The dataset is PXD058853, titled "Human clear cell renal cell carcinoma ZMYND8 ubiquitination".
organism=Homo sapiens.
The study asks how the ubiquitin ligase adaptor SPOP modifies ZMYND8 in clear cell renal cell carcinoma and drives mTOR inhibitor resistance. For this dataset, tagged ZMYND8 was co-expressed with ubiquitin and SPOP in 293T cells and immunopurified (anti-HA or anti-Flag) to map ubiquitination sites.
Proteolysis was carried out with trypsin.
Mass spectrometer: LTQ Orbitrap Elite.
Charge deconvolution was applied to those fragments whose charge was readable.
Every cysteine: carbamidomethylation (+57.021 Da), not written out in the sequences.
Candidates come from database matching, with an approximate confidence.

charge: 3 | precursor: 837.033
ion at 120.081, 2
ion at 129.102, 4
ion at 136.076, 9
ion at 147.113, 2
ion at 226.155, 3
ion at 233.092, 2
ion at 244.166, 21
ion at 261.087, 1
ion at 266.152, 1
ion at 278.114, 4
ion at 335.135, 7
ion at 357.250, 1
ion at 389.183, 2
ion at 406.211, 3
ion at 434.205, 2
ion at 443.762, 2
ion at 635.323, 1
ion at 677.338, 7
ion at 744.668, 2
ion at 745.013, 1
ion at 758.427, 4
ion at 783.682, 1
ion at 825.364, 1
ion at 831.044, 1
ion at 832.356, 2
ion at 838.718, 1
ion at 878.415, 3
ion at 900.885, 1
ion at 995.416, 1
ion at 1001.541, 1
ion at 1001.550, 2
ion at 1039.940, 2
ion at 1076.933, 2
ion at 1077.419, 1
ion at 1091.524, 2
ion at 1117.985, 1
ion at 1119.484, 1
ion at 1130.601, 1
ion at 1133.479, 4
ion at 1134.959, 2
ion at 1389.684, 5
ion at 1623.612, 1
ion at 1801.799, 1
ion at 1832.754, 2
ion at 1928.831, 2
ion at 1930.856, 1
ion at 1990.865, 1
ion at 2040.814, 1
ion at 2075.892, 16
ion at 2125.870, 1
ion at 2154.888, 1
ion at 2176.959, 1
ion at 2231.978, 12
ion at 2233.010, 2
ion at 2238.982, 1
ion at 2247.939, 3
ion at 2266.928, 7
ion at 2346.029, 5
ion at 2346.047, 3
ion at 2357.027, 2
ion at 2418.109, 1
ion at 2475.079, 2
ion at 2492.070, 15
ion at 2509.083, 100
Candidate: YNGVFQECCQAEDKGACLLPK and a sodium ion in place of a proton (+21.982 Da), position not fixed by the fragments (probable)
Taxon: Bos taurus
Precursor neutral mass: 2508.077 Da
Interpreted peaks:
ion at 120.081, 2 "imm. F"
ion at 129.102, 4 "y1-H2O+"
ion at 136.076, 9 "imm. Y"
ion at 147.113, 2 "y1+"
ion at 226.155, 3 "y2-H2O+"
ion at 233.092, 2 "unknown"
ion at 244.166, 21 "y2+"
ion at 261.087, 1 "b2-NH3+"
ion at 266.152, 1 "unknown"
ion at 278.114, 4 "b2+"
ion at 335.135, 7 "b3+"
ion at 357.250, 1 "y3+"
ion at 389.183, 2 "unknown"
ion at 406.211, 3 "a4+"
ion at 434.205, 2 "b4+"
ion at 443.762, 2 "y8++"
ion at 635.323, 1 "unknown"
ion at 677.338, 7 "unknown"
ion at 744.668, 2 "y19+++"
ion at 745.013, 1 "unknown"
ion at 758.427, 4 "y7+"
ion at 783.682, 1 "unknown"
ion at 825.364, 1 "y14++"
ion at 831.044, 1 "precursor-H2O+++"
ion at 832.356, 2 "unknown"
ion at 838.718, 1 "unknown"
ion at 878.415, 3 "unknown"
ion at 900.885, 1 "y15++"
ion at 995.416, 1 "unknown"
ion at 1001.541, 1 "y9+"
ion at 1001.550, 2 "unknown"
ion at 1039.940, 2 "unknown"
ion at 1076.933, 2 "b18++"
ion at 1077.419, 1 "unknown"
ion at 1091.524, 2 "unknown"
ion at 1117.985, 1 "unknown"
ion at 1119.484, 1 "unknown"
ion at 1130.601, 1 "y10+"
ion at 1133.479, 4 "b19++"
ion at 1134.959, 2 "unknown"
ion at 1389.684, 5 "unknown"
ion at 1623.612, 1 "b13+"
ion at 1801.799, 1 "unknown"
ion at 1832.754, 2 "unknown"
ion at 1928.831, 2 "y16+"
ion at 1930.856, 1 "unknown"
ion at 1990.865, 1 "unknown"
ion at 2040.814, 1 "unknown"
ion at 2075.892, 16 "y17+"
ion at 2125.870, 1 "unknown"
ion at 2154.888, 1 "unknown"
ion at 2176.959, 1 "unknown"
ion at 2231.978, 12 "y19+"
ion at 2233.010, 2 "unknown"
ion at 2238.982, 1 "unknown"
ion at 2247.939, 3 "b19-H2O+"
ion at 2266.928, 7 "unknown"
ion at 2346.029, 5 "y20+"
ion at 2346.047, 3 "unknown"
ion at 2357.027, 2 "unknown"
ion at 2418.109, 1 "unknown"
ion at 2475.079, 2 "unknown"
ion at 2492.070, 15 "unknown"
ion at 2509.083, 100 "precursor+"